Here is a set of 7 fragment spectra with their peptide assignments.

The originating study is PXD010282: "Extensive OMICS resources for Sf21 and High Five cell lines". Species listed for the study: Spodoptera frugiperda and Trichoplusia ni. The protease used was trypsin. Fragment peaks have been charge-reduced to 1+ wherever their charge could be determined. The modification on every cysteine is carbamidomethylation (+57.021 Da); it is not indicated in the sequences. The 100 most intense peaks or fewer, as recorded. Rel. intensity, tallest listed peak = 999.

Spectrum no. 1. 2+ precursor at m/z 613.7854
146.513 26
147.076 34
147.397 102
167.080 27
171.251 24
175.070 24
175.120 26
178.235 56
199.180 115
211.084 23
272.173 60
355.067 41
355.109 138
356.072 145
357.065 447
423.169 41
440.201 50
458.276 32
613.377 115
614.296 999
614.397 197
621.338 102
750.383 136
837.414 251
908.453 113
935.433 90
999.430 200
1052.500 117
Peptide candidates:
#1 SSGSASEYSVPR (near certain)
PTMs: none
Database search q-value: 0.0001
Order taken from the database: G3-S4, S9-V10
Ions assigned:
| m/z | ion |
|---|---|
| 837.41 | y7 |
| 750.38 | y6 |
| 1052.50 | y10 |
| 908.45 | y8 |
| 621.34 | y5 |
| 272.17 | y2 |
| 147.08 | a2 |
| 458.28 | y4 |
| 175.12 | y1 |
| 175.07 | b2 |

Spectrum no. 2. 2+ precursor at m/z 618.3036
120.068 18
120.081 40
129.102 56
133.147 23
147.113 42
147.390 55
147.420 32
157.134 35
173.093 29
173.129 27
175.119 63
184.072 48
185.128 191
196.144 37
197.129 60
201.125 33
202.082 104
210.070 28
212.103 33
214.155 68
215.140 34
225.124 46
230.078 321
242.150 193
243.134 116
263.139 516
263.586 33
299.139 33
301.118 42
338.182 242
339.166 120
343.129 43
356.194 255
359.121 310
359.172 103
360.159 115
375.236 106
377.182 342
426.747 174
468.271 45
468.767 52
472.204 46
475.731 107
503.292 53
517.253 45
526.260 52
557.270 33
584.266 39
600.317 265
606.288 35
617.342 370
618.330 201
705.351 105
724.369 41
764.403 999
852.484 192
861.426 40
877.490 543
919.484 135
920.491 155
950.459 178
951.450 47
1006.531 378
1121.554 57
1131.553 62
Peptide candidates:
#1 NDELFNQSLR (near certain)
PTMs: none
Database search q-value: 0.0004
Order taken from the database: F5-N6, S8-L9
Ions assigned:
| m/z | ion |
|---|---|
| 764.40 | y6 |
| 877.49 | y7 |
| 1006.53 | y8 |
| 230.08 | b2 |
| 359.12 | b3 |
| 600.32 | y5-NH3 |
| 243.13 | internal EL |
| 375.24 | y3 |
| 202.08 | a2 |
| 175.12 | y1 |
| 1121.55 | y9 |
| 503.29 | y4 |
| 472.20 | b4 |
| 225.12 | internal EL-H2O |
| 120.08 | F immonium |
| 215.14 | internal EL-CO |
| 201.13 | internal SL |
| 173.13 | internal SL-CO |

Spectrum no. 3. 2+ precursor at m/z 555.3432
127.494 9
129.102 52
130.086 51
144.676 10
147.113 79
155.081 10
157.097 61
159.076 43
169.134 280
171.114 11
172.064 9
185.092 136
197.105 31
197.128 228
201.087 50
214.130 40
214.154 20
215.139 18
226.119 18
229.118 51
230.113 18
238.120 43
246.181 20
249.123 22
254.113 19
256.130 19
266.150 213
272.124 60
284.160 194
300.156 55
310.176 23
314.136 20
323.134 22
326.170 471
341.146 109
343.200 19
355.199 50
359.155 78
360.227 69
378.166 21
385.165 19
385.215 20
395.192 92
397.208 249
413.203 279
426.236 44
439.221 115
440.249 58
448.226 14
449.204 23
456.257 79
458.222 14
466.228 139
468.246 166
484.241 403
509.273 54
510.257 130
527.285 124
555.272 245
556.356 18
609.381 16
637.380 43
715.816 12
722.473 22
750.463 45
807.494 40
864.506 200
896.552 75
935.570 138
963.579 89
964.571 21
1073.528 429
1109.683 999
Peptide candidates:
#1 GRPVNIIGGVK (very likely)
PTMs: none
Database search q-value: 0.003
Order taken from the database: G1-R2, P3-I6
Ions assigned:
| m/z | ion |
|---|---|
| 1109.68 | precursor |
| 864.51 | b9 |
| 963.58 | b10 |
| 147.11 | y1 |
| 896.55 | y9 |
| 360.23 | y4 |
| 129.10 | y1-H2O |
| 130.09 | y1-NH3 |
| 750.46 | b7 |
| 637.38 | b6 |
| 214.13 | b2 |
| 807.49 | b8 |
| 197.11 | b2-NH3 |
| 722.47 | a7 |
| 246.18 | y2 |
| 343.20 | y4-NH3 |
| 609.38 | a6 |

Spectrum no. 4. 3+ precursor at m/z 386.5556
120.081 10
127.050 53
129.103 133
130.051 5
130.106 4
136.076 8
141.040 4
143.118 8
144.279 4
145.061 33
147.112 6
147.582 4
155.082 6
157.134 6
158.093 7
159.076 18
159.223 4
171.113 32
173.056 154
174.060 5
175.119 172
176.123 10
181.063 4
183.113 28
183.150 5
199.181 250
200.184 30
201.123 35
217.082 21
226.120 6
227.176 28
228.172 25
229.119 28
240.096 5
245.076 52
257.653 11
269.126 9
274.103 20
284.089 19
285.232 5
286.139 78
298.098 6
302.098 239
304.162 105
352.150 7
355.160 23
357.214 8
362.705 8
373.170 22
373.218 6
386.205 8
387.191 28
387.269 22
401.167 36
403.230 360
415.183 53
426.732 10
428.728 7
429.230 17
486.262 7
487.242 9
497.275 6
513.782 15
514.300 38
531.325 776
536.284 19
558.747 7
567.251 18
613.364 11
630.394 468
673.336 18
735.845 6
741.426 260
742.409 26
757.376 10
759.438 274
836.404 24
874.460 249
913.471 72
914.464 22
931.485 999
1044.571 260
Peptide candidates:
#1 LLGDEVKVER (near certain)
PTMs: none
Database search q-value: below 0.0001
Order taken from the database: none
Ions assigned:
| m/z | ion |
|---|---|
| 931.49 | y8 |
| 531.33 | y4 |
| 630.39 | y5 |
| 403.23 | y3 |
| 759.44 | y6 |
| 741.43 | y6-H2O |
| 1044.57 | y9 |
| 199.18 | a2 |
| 874.46 | y7 |
| 302.10 | internal GDE |
| 175.12 | y1 |
| 173.06 | internal GD |
| 304.16 | y2 |
| 286.14 | internal LGD |
| 913.47 | y8-H2O |
| 415.18 | internal LGDE |
| 245.08 | internal DE |
| 514.30 | y4-NH3 |
| 401.17 | internal GDEV |
| 201.12 | internal EV-CO |
| 145.06 | internal GD-CO |
| 171.11 | internal LG |
| 200.18 | a2 isotope |
| 229.12 | internal EV |
| 227.18 | b2 |
| 742.41 | y6-NH3 |
| 228.17 | internal VK |
| 217.08 | internal DE-CO |
| 284.09 | internal GDE-H2O |
| 513.78 | y9-H2O(2+) |
| 613.36 | y5-NH3 |
| 257.65 | y4-NH3(2+) |
| 176.12 | y1 isotope |
| 357.21 | internal EVK |
| 143.12 | internal LG-CO |
| 158.09 | y1-NH3 |
| 428.73 | y7-H2O(2+) |
| 174.06 | internal GD isotope |

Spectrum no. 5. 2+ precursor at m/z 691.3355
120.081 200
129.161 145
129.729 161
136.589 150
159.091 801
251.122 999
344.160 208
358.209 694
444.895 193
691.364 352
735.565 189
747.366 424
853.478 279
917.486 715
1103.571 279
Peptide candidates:
#1 MFWGLIM(ox)EPNK (very likely)
PTMs: oxidation on M7
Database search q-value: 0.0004
Order taken from the database: M1-F2, G4-L5, I6-E8, P9-K11
Ions assigned:
| m/z | ion |
|---|---|
| 251.12 | a2 |
| 159.09 | W immonium |
| 917.49 | y8 |
| 358.21 | y3 |
| 747.37 | y6 |
| 853.48 | y8-CH4SO |
| 1103.57 | y9 |
| 120.08 | F immonium |

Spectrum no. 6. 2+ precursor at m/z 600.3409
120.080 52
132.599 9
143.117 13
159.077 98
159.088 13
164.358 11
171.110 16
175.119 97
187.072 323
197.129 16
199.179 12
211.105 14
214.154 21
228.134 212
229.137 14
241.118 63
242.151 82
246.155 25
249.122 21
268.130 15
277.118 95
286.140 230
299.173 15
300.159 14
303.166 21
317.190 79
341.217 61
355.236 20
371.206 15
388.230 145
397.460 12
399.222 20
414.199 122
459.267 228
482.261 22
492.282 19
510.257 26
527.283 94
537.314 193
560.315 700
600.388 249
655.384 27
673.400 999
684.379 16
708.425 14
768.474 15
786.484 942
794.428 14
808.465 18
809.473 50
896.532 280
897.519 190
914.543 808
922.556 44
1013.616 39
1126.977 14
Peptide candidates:
#1 DAVQLLTAAAAR (near certain)
PTMs: none
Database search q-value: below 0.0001
Order taken from the database: D1-A2
Ions assigned:
| m/z | ion |
|---|---|
| 673.40 | y7 |
| 786.48 | y8 |
| 914.54 | y9 |
| 560.32 | y6 |
| 187.07 | b2 |
| 896.53 | y9-H2O |
| 286.14 | b3 |
| 459.27 | y5 |
| 228.13 | internal VQ |
| 897.52 | y9-NH3 |
| 388.23 | y4 |
| 414.20 | b4 |
| 159.08 | a2 |
| 175.12 | y1 |
| 527.28 | b5 |
| 242.15 | internal QL |
| 317.19 | y3 |
| 341.22 | internal VQL |
| 1013.62 | y10 |
| 655.38 | y7-H2O |
| 510.26 | b5-NH3 |
| 246.16 | y2 |
| 214.15 | internal QL-CO |
| 355.24 | internal QLL |
| 768.47 | y8-H2O |
| 268.13 | b3-H2O |
| 371.21 | y4-NH3 |
| 299.17 | internal AVQ |
| 229.14 | internal VQ isotope |

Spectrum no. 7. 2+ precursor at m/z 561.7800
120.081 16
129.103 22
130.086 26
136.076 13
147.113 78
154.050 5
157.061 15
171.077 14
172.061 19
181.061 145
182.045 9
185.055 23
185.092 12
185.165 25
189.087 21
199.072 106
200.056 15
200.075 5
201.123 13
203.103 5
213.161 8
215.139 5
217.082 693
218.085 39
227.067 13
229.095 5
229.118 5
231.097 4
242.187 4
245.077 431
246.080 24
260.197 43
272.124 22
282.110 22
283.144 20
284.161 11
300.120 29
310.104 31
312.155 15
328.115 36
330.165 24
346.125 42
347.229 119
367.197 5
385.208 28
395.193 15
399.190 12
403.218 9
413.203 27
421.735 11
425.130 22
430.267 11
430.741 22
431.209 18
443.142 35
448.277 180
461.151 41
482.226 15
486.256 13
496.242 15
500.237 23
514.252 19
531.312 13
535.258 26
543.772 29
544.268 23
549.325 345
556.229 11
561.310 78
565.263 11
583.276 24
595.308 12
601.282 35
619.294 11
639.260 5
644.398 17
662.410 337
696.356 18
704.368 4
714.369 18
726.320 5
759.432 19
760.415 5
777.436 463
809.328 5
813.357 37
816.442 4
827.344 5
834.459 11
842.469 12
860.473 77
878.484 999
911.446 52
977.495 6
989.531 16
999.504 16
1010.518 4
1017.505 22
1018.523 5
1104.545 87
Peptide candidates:
#1 DETDLTTSLK (near certain)
PTMs: none
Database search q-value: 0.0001
Order taken from the database: D1-E2
Ions assigned:
| m/z | ion |
|---|---|
| 878.48 | y8 |
| 217.08 | a2 |
| 777.44 | y7 |
| 245.08 | b2 |
| 549.33 | y5 |
| 662.41 | y6 |
| 448.28 | y4 |
| 347.23 | y3 |
| 147.11 | y1 |
| 860.47 | y8-H2O |
| 260.20 | y2 |
| 346.13 | b3 |
| 461.15 | b4 |
| 218.09 | a2 isotope |
| 328.12 | b3-H2O |
| 443.14 | b4-H2O |
| 130.09 | y1-NH3 |
| 246.08 | b2 isotope |
| 330.17 | internal TDL |
| 129.10 | y1-H2O |
| 430.74 | y8-H2O(2+) |
| 189.09 | internal TS |
| 759.43 | y7-H2O |
| 644.40 | y6-H2O |
| 312.16 | internal TDL-H2O |
| 171.08 | internal TS-H2O |
| 201.12 | internal SL |
| 531.31 | y5-H2O |
| 227.07 | b2-H2O |
| 185.09 | internal TT-H2O |
| 430.27 | y4-H2O |
| 556.23 | b5-H2O |
| 403.22 | internal LTTS |
| 203.10 | internal TT |
| 760.42 | y7-NH3 |
| 215.14 | internal LT |
| 229.12 | internal DL |
| 231.10 | internal ET |
| 242.19 | y2-H2O |